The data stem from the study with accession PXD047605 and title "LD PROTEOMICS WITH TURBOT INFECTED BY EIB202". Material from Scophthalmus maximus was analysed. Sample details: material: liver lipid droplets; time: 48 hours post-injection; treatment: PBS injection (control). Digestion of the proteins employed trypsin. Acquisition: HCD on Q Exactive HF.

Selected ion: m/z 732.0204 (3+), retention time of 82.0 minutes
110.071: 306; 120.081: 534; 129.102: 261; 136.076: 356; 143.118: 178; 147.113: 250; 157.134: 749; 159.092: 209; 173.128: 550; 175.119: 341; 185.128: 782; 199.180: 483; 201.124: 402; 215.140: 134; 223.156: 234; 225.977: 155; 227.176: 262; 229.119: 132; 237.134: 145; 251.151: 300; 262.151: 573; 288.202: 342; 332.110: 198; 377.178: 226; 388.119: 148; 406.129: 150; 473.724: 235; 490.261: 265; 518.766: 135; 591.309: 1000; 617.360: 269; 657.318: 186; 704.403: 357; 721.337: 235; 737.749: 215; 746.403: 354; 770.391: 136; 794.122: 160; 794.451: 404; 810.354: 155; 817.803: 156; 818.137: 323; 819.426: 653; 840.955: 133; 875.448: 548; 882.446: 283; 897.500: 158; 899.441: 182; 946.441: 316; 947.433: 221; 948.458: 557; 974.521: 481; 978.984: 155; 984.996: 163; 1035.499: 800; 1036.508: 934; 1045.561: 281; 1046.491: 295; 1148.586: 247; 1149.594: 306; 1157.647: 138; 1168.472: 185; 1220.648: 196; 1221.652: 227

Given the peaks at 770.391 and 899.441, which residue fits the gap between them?
The residue matching the gap of 129.050 is glutamate (E), residue mass 129.043.

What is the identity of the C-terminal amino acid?
Residue: arginine (R).

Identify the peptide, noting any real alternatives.
#1 ALVDELEEM[Oxidation]ISEDITLDSR	very high, 99%

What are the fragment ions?
m/z 157.134: a2
m/z 175.119: y1
m/z 185.128: b2
m/z 262.151: y2
m/z 332.110: SED internal
m/z 377.178: y3
m/z 388.119: EEM[Oxidation]-H2O internal
m/z 406.129: EEM[Oxidation] internal
m/z 490.261: y4
m/z 591.309: y5
m/z 704.403: y6
m/z 770.391: b7
m/z 819.426: y7
m/z 899.441: b8
m/z 947.433: y16-NH3(2+)
m/z 948.458: y8
m/z 1035.499: y9
m/z 1036.508: y9 M+1
m/z 1046.491: b9
m/z 1148.586: y10
m/z 1149.594: y10 M+1
Likely interfering peptide: IIEVSHWGNIAVEETIDLR, charge 3, m/z 732.05; its peaks: b2 227.176, y2 288.202, y5 617.360, y6 746.403, y7 875.448, y8 974.521, b11 1220.648